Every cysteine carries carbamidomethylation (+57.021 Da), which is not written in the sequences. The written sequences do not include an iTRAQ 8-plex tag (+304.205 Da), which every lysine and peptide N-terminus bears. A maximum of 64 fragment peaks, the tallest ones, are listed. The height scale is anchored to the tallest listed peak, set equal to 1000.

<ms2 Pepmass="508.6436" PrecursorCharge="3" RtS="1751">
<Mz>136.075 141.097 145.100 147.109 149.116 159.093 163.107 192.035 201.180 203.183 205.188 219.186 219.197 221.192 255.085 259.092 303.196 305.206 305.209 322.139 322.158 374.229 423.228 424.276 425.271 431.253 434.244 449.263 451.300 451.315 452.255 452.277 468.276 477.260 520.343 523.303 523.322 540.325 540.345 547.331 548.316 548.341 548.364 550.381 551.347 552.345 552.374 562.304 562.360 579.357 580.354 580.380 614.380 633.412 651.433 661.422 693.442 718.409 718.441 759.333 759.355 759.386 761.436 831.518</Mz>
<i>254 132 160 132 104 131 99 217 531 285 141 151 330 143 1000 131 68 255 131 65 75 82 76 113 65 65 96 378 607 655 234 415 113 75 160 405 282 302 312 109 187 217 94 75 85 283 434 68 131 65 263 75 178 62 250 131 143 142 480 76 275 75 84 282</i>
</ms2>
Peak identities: 305.209 whole tag; 431.253 b2-H2O; 449.263 b2; 451.315 y1; 520.343 a3; 548.341 b3; 562.360 y2-H2O; 580.354 y2; 661.422 b4; 693.442 y3; 718.441 b5; 831.518 b6
Peptide call: SGVLGLIEK
Posterior probability: 0.99
Could also be: n/a
Mods: only the fixed ones; Calculated monoisotopic mass: 1522.9544 Da; Mass error: -29.8 ppm; Intensity explained: 23%; Cleavages seen: 7 of 8; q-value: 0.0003; Measured neutral mass: 1522.909 Da; Order taken from the database: S1-G2

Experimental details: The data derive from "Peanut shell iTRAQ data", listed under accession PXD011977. Species of origin: Arachis hypogaea. Recorded for this sample: run type: fraction series; material: shell; extract: high-pH reversed-phase peptide fraction; itraq channels: mixed treatment conditions. Protease used: trypsin. The instrument used was TripleTOF 5600.